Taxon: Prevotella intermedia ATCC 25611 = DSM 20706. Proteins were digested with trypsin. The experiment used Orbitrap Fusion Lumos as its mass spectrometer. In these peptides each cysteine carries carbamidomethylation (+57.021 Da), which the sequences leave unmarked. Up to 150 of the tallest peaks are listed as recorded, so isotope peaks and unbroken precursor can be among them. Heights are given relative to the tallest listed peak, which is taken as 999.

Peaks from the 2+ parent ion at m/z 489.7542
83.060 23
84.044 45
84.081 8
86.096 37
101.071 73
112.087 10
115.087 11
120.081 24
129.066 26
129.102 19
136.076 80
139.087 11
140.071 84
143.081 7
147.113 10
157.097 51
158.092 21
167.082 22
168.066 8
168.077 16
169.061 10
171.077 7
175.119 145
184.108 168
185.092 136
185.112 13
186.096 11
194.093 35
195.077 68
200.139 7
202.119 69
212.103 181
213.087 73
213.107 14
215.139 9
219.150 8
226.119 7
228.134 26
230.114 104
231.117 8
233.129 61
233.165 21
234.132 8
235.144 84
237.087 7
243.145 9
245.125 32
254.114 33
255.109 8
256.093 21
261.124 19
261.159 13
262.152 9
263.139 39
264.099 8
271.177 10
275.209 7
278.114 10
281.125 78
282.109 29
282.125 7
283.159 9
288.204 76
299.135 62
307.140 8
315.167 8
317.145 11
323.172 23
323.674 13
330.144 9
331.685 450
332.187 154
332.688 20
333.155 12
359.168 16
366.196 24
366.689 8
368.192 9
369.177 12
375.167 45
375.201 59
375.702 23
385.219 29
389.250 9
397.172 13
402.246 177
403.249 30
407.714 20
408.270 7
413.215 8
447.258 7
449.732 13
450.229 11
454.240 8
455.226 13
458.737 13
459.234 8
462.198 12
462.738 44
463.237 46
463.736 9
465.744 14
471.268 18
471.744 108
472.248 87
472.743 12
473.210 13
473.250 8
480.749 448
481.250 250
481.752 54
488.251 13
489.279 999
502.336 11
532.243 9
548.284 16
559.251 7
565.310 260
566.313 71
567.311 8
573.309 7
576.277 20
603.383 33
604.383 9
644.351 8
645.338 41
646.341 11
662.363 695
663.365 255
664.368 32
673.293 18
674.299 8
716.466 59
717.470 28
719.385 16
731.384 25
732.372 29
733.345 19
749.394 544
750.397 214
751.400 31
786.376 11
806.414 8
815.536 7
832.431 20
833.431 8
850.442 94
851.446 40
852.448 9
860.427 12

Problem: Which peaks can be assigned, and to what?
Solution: 175.119 is y1+ +R, 288.204 is y2+ +L, 402.246 is y3+ +N, 565.310 is y4+ +Y, 283.159 is y4++, 662.363 is y5+ +P, 331.685 is y5++, 749.394 is y6+ +S, 375.201 is y6++, 850.442 is y7+ +T, 230.114 is b2+ +QT, 317.145 is b3+ +S, 158.092 is y1-NH3+, 271.177 is y2-NH3+, 385.219 is y3-NH3+, 548.284 is y4-NH3+, 645.338 is y5-NH3+, 323.172 is y5-NH3++, 731.384 is y6-H2O+, 732.372 is y6-NH3+, 366.196 is y6-H2O++, 366.689 is y6-NH3++, 832.431 is y7-H2O+, 212.103 is b2-H2O+, 213.087 is b2-NH3+, 299.135 is b3-H2O+, 397.172 is b4-NH3+, 559.251 is b5-H2O+, 673.293 is b6-H2O+, 786.376 is b7-H2O+, 101.071 is a1+, 202.119 is a2+, 480.749 is p-H2O++, 157.097 is internal SP-CO, 167.082 is internal SP-H2O, 185.092 is internal SP, 200.139 is internal NL-CO, 228.134 is internal NL, 233.129 is internal PY-CO, 261.124 is internal PY, 278.114 is internal YN, 375.167 is internal PYN, 462.198 is internal SPYN, 488.251 is internal PYNL, 84.044 is imm. Q-NH3, 86.096 is imm. L/I, 112.087 is imm. R-NH3, 136.076 is imm. Y, 186.096 is internal SP 13C, 213.107 is b2-H2O+ 13C, 231.117 is b2+ 13C, 234.132 is internal PY-CO 13C, 323.674 is y5-NH3++ 13C, 332.187 is y5++ 13C, 332.688 is y5++ 13C2, 375.702 is y6++ 13C, 403.249 is y3+ 13C, 481.250 is p-H2O++ 13C, 481.752 is p-H2O++ 13C2, 566.313 is y4+ 13C, 567.311 is y4+ 13C2, 646.341 is y5-NH3+ 13C, 663.365 is y5+ 13C, 664.368 is y5+ 13C2, 674.299 is b6-H2O+ 13C, 750.397 is y6+ 13C, 751.400 is y6+ 13C2, 833.431 is y7-H2O+ 13C, 851.446 is y7+ 13C, 852.448 is y7+ 13C2

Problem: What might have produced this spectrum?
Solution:
- QTSPYNLR (confident)

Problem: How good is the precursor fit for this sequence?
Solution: Taking 489.7538 as the calculated m/z, the error equals +0.8 ppm.

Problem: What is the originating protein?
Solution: Peptidase (CTM50_07805, A0A246EVP6), residues 146 to 153 (other genes whose proteins hold it: 12).

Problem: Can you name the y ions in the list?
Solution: y1, y2, y3, y4, y5, y6 and y7.

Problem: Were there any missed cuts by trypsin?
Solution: Missed cleavages: none.